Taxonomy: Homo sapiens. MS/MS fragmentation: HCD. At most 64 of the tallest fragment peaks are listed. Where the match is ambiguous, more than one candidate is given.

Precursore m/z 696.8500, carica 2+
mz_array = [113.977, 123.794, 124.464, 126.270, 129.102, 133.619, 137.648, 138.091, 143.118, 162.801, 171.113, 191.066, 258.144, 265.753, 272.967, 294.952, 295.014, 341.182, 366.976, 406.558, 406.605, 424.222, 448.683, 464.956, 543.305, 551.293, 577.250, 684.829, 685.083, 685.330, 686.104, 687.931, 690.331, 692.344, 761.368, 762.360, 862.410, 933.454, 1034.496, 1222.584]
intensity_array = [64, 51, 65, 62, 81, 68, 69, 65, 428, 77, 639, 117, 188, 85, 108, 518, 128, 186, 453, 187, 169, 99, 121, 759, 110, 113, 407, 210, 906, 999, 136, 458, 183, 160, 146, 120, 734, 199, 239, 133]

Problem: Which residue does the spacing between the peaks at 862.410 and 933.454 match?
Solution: The peaks are 71.044 apart, matching alanine (A) with residue mass 71.037.

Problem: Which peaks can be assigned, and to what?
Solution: 191.066 = y2 +DG; 577.250 = y5 +KEE; 690.331 = y6 +L; 761.368 = y7 +A; 862.410 = y8 +T; 933.454 = y9 +A; 1034.496 = y10 +T; 1222.584 = y12 +ST; 171.113 = b2 +VA; 258.144 = b3 +S; 341.182 = b4-H2O; 143.118 = a2

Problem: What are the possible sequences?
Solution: VASTTATALKEEDG (confidence 90%)